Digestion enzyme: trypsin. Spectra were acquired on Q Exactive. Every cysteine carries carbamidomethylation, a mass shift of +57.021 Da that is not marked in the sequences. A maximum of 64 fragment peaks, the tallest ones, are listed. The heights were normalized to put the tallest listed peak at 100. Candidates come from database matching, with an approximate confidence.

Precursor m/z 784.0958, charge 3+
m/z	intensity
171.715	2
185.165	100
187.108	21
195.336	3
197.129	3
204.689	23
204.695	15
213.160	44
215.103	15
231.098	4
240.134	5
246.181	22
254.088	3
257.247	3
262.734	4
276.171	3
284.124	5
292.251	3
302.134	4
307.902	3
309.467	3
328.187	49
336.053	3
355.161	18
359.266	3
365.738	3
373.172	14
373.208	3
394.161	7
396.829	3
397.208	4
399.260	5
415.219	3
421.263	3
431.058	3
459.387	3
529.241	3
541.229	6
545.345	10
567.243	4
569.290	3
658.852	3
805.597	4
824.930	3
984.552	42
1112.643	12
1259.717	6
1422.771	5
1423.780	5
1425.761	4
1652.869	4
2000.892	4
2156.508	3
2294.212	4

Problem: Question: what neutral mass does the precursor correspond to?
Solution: 2349.266 Da [(m/z − 1.00728) × 3].

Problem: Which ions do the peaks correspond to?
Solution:
  246.181 y2
  359.266 y3
  545.345 y4
  984.552 y8
  1112.643 y9
  1259.717 y10
  1422.771 y11
  1652.869 y13
  213.160 b2
  328.187 b3
  185.165 a2
  187.108 int. VS
  215.103 int. DV
  231.098 int. TE
  276.171 int. FK
  284.124 int. DVS-18
  302.134 int. DVS
  373.172 int. DVSA
  373.208 int. SAIT
  394.161 int. TEY
  415.219 int. LDVS
  529.241 int. LNDW
  541.229 int. TEYF
  1423.780 y11 isotope

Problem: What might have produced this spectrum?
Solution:
1. VLDVSAITEYFKPLNDWLVK	secure